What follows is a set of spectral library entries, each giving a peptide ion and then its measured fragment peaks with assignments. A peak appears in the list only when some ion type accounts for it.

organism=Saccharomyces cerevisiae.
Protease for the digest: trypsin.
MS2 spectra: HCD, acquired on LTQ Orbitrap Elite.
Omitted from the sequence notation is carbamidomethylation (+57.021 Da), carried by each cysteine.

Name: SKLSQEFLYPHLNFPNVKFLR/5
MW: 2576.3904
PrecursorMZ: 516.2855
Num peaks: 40
110.0710 87 H immonium
120.0805 842 F immonium
136.0753 316 Y immonium
175.1186 99 y1
216.1339 212 b2
233.1648 230 FL-CO internal
235.1188 339 PH internal
251.1496 74 HL internal
261.1589 156 FL internal
311.2081 96 b3-H2O
329.2185 117 b3
416.2525 89 b4
435.2721 245 y3
437.2684 234 y7²⁺
462.2652 726 y11³⁺
494.6169 999 y12³⁺
510.8027 79 y8²⁺
544.3085 159 b5
548.9717 258 y13³⁺
563.3659 275 y4
567.8253 106 y9²⁺
586.6642 125 y14³⁺
609.3120 122 PHLNF internal
624.3655 336 y10²⁺
635.6872 105 y15³⁺
656.3231 121 b6-NH3
662.4374 91 y5
673.3527 321 b6
692.8943 438 y11²⁺
732.9077 79 y12-NH3²⁺
733.4037 82 y12-NH3²⁺ iso1
741.4216 940 y12²⁺
776.4729 82 y6
820.4134 119 b7
822.9503 165 y13²⁺
873.5289 460 y7
879.4935 81 y14²⁺
1020.5974 110 y8
1134.6375 239 y9
1247.7126 195 y10
Certainty: 0.99

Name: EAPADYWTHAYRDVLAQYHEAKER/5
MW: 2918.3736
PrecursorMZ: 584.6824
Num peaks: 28
110.0707 135 H immonium
136.0750 147 Y immonium
159.0910 57 W immonium
173.0914 113 a2
175.1181 76 y1
183.0756 60 b2-H2O
280.1280 36 b3-H2O
284.1248 63 PAD internal
385.2005 62 y6²⁺
466.7333 39 y7²⁺
544.6647 656 y22⁵⁺
544.8657 999 y22⁵⁺ iso1
545.0662 481 y22⁵⁺ iso2
545.2666 270 y22⁵⁺ iso3
593.3036 40 y14³⁺
593.6367 47 y14³⁺ iso1
616.9813 156 y15³⁺
632.3345 180 y5
662.6681 192 y16³⁺
696.3504 274 y17³⁺
758.3755 209 y18³⁺
769.3914 102 y6
812.7295 105 y19³⁺
851.0729 137 y20³⁺
874.7518 105 y21³⁺
924.9651 43 y15²⁺
932.4565 58 y7
993.4947 42 y16²⁺
Certainty: 0.99